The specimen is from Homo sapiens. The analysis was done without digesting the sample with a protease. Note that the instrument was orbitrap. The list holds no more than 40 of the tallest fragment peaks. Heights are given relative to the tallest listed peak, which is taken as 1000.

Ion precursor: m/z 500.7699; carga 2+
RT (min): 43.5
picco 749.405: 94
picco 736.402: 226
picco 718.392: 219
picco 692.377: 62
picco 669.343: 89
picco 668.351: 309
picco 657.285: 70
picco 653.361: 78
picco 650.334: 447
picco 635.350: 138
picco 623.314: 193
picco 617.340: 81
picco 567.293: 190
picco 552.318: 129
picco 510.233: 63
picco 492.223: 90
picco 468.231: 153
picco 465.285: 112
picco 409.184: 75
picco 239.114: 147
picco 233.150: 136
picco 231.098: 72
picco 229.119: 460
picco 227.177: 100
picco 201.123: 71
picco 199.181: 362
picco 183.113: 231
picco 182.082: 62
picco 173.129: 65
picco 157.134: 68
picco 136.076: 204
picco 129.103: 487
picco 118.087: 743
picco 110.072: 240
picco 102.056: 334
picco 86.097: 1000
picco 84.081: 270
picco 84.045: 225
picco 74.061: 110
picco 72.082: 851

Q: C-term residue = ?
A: Valine, symbol V.

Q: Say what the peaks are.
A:
72.082 imm(V)
74.061 imm(T)
84.045 imm(E-H2O)
86.097 imm(L/I)
102.056 imm(E)
110.072 imm(H)
118.087 y1+
199.181 a2+
227.177 b2+
229.119 y2-H2O+
231.098 internal-TE
239.114 internal-TH
465.285 b4+
552.318 b5+
635.350 b6-H2O+
653.361 b6+
736.402 b7-H2O+

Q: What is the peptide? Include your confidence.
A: {"LLTHSTTEV": "very strong, 99%"}

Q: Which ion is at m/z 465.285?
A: What appears at m/z 465.285 is b4+, namely the first 4 residues (LLTH), charge 1+.